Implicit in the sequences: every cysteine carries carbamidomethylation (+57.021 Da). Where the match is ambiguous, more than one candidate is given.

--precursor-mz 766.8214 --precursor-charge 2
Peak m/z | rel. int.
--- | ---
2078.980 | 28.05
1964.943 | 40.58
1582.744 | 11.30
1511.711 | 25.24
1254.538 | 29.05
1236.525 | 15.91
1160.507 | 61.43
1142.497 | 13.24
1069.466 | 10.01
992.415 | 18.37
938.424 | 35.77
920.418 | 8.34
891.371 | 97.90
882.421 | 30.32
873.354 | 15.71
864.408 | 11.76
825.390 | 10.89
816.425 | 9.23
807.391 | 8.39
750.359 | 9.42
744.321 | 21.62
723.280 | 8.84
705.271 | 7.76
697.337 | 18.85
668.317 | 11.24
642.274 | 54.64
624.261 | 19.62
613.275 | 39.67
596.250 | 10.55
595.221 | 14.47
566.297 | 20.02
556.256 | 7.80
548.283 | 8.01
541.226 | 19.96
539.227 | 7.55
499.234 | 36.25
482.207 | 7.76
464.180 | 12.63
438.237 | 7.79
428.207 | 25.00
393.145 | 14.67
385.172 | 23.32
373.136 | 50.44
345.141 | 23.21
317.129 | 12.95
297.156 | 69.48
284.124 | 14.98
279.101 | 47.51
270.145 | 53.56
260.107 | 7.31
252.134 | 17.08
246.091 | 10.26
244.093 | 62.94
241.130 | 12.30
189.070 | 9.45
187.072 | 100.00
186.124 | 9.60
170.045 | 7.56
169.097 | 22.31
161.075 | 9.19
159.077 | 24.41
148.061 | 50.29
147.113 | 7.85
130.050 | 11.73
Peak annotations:
ion	m/z
y1 +E	148.061
y2 +M	279.101
y4 +GG	393.145
y5 +A	464.180
y6 +M	595.221
y7 +Q	723.280
y9 +PA	891.371
y10 +T	992.415
y12 +PA	1160.507
b2 +DA	187.072
b3 +G	244.093
b4 +E	373.136
b6 +PA	541.226
b7 +T	642.274
b10 +PAQ	938.424
b11 +M	1069.466
b14 +AGG	1254.538
y1-H2O	130.050
y7-H2O	705.271
y9-H2O	873.354
y12-H2O	1142.497
b7-H2O	624.261
b10-H2O	920.418
b14-H2O	1236.525
a2	159.077
a4	345.141
internal GM-CO	161.075
internal PA	169.097
internal GM	189.070
internal GGM	246.091
internal PAT-H2O	252.134
internal QM	260.107
internal PAT	270.145
internal GEP	284.124
internal PAQ	297.156
internal MAGG	317.129
internal PATPA	438.237
internal PAQMA	499.234
internal PAQMAG	556.256
internal PATPAQ	566.297
Assignment: DAGEPATPAQMAGGME (almost certain)
Mods: none; Formula: C61H97N17O25S2; Monoisotopic mass: 1531.6283 Da; Mass error: -0.0 ppm; Share of listed intensity explained: 74%; Bond coverage: 11 of 15; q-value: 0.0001; Stretches of unproven order: D1-A2, P5-A6, P8-A9

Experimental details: Organisms in this study: Spodoptera frugiperda and Trichoplusia ni. Sample conditions: strain: High Five; material: cells; extract: tryptic peptides, high pH reversed-phase prefractionated; method: MaxQuant Andromeda peak list, HCD FTMS. Proteins were subjected to digestion with trypsin. Fragment peaks have been charge-reduced to 1+ wherever their charge could be determined.